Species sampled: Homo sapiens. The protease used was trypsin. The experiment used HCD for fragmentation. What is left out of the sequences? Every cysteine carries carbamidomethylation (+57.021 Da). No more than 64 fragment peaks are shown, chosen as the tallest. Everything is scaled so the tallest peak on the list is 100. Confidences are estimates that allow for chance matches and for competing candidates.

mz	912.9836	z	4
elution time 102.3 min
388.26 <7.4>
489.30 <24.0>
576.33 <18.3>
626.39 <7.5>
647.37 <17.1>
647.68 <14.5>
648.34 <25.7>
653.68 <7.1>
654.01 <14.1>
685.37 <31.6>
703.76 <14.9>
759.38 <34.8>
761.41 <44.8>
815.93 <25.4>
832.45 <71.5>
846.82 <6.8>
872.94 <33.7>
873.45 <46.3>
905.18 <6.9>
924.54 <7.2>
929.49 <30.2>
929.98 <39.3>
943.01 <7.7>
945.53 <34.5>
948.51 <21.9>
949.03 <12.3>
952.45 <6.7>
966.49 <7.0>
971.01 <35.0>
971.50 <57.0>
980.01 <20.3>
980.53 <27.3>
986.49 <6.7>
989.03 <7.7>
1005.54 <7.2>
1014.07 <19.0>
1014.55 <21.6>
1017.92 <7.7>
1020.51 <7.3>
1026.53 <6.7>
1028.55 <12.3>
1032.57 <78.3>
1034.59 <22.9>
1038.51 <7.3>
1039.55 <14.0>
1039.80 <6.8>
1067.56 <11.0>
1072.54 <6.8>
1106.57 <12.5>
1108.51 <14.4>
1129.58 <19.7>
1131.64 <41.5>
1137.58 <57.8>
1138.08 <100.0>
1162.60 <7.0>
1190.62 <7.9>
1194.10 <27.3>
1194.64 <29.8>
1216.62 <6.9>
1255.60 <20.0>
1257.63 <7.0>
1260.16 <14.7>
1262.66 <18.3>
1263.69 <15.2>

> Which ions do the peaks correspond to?
388.26 [y3], 489.30 [y4], 576.33 [y5], 647.37 [y6], 761.41 [y7], 832.45 [y8], 945.53 [y9], 1032.57 [y10], 1131.64 [y11], 1262.66 [y12], 759.38 [b13^2+], 815.93 [b14^2+], 872.94 [b15^2+], 929.49 [b16^2+], 980.01 [b17^2+], 653.68 [b17^3+], 1137.58 [b20^2+], 1194.10 [b21^2+], 1014.55 [y10-H2O], 971.01 [b17-H2O^2+], 971.50 [b17-NH3^2+], 873.45 [b15^2+ M+1], 1138.08 [b20^2+ M+1]

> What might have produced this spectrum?
1) HCTVLSNNIDHLLLNLTLSDIMVSLANASTLQK 99%